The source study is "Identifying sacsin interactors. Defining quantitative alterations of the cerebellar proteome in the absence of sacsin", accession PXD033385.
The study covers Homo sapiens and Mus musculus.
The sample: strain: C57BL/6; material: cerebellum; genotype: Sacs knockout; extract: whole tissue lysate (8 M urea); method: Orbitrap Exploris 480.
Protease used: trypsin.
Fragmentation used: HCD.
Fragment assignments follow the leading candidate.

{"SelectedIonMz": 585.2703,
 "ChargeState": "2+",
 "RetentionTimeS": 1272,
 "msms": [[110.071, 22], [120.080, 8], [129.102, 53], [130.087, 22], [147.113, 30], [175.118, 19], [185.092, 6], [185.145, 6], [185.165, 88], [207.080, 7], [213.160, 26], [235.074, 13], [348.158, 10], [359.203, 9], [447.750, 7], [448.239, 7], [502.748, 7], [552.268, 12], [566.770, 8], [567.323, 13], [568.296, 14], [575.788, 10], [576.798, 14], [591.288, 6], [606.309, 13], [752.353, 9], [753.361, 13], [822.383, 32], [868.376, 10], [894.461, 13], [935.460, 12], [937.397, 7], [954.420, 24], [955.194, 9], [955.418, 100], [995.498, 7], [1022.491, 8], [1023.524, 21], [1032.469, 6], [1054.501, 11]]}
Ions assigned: 147.113: y1, 448.239: y4, 606.309: y6, 822.383: y8, 935.460: y9, 1022.491: y10, 235.074: b2, 348.158: b3, 129.102: y1-H2O, 130.087: y1-NH3, 502.748: y10-H2O^2, 207.080: a2
Match: M[Oxidation]SISEGTVSDK (99%)
Chemical formula: C46H80N12O21S | Error: -1.8 ppm | Bond coverage: 6 of 10 | Measured neutral mass: 1168.526 Da | Order not shown by the fragments: S4-E5, G6-T7, V8-D10